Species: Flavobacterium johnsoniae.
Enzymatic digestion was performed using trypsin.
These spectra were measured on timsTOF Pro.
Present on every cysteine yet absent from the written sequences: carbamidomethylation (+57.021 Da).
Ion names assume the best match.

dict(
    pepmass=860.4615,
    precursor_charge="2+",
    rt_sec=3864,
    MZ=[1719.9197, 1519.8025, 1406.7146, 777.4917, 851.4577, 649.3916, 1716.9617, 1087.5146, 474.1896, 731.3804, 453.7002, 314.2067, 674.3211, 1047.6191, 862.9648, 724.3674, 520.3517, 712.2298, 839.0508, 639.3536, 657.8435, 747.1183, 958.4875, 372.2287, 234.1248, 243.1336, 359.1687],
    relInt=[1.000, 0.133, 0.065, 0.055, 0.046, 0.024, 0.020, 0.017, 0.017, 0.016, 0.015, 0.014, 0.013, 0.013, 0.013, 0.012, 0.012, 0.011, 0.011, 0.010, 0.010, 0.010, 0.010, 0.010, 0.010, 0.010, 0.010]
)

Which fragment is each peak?
520.3517 [y4]; 649.3916 [y5 +E]; 777.4917 [y6 +K]; 1047.6191 [y9 +GNV]; 1406.7146 [y12 +EDD]; 1519.8025 [y13 +I]; 314.2067 [b3 +SII]; 674.3211 [b12++]; 851.4577 [prec-H2O++]; 1719.9197 [prec]

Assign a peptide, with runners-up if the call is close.
SIIEDDGNVKEFIIK, 0.99

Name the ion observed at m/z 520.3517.
The ion observed at m/z 520.3517 is y4. It represents the last 4 residues (FIIK), charge 1+.

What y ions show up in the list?
y4, y5, y6, y9, y12 and y13.